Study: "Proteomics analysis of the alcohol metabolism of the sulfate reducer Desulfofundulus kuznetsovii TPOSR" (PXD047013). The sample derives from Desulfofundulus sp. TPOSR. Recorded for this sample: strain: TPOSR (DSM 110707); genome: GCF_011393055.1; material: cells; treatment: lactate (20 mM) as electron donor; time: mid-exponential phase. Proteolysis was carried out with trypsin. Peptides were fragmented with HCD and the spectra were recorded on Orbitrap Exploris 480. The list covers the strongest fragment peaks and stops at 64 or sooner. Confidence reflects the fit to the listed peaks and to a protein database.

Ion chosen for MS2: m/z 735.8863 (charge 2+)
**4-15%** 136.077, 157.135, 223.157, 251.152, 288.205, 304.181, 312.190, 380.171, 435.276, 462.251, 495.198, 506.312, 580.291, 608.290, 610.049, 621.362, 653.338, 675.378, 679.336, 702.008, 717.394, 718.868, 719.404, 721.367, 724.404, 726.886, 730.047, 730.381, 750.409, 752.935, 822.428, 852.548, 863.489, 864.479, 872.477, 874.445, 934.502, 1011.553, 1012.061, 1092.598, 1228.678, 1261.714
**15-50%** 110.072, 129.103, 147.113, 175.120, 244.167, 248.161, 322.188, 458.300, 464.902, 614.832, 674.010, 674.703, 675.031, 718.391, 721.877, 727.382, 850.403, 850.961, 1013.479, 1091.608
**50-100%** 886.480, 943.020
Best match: NGAHDIIEYPLTK (0.99)
Molecular formula: C66H103N17O21
Explained intensity: 34%
Backbone bonds with an ion: 9 of 12
Precursor neutral mass: 1469.758 Da
Order taken from the database: N1-A3, P10-L11
Fragment matches:
  147.11 y(1)
  248.16 y(2)
  458.30 y(4)
  621.36 y(5)
  750.41 y(6)
  863.49 y(7)
  1091.61 y(9)
  1228.68 y(10)
  614.83 y(10)++
  380.17 b(4)
  495.20 b(5)
  608.29 b(6)
  721.37 b(7)
  850.40 b(8)
  1013.48 b(9)
  129.10 y(1)-H2O
  580.29 a(6)
  726.89 precursor-H2O++
  727.38 precursor-NH3++
  110.07 H immonium
  136.08 Y immonium